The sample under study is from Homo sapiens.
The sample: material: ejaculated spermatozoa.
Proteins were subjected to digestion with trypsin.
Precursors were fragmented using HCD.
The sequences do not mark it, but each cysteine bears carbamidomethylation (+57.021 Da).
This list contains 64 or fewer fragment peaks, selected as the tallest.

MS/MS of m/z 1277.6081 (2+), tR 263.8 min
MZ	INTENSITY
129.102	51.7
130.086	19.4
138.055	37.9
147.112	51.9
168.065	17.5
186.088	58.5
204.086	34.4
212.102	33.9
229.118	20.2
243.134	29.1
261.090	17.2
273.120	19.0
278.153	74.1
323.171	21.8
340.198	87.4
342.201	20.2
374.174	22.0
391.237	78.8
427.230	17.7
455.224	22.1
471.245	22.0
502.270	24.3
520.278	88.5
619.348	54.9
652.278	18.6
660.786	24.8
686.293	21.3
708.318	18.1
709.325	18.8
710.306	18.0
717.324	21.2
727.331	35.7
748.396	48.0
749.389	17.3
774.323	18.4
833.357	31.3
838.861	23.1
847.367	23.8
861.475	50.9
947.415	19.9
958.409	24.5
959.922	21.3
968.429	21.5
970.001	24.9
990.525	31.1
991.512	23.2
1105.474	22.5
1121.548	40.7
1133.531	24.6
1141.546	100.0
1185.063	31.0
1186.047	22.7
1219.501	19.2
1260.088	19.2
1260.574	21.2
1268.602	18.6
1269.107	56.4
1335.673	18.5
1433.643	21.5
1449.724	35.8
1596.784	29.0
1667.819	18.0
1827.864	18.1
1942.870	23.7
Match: NASPNKDCAFNTLMELEVELMK (99%)
Modifications: only the fixed ones | Calculated monoisotopic mass: 2553.1913 Da | Precursor mass error: +4.0 ppm | Observed mass: 2553.202 Da
Assignments:
mz,ion
147.112,y(1)
278.153,y(2)
391.237,y(3)
520.278,y(4)
619.348,y(5)
748.396,y(6)
861.475,y(7)
990.525,y(8)
1121.548,y(9)
1335.673,y(11)
1449.724,y(12)
1596.784,y(13)
1667.819,y(14)
1827.864,y(15)
1942.870,y(16)
1141.546,y(19)++
1185.063,y(20)++
186.088,b(2)
273.120,b(3)
727.331,b(7)
958.409,b(9)
1105.474,b(10)
1219.501,b(11)
660.786,b(12)++
1433.643,b(13)
717.324,b(13)++
847.367,b(15)++
968.429,b(17)++
129.102,y(1)-H2O
130.086,y(1)-NH3
502.270,y(4)-H2O
709.325,b(7)-H2O
710.306,b(7)-NH3
652.278,b(12)-NH3++
708.318,b(13)-H2O++
774.323,b(14)-NH3++
838.861,b(15)-NH3++
959.922,b(17)-NH3++
1268.602,parent-H2O++
1269.107,parent-NH3++
212.102,int. PN
229.118,int. EV
243.134,int. EL
261.090,int. ME
340.198,int. PNK
342.201,int. LEV
374.174,int. LME
427.230,int. SPNK
455.224,int. PNKD
471.245,int. ELEV
686.293,int. PNKDCA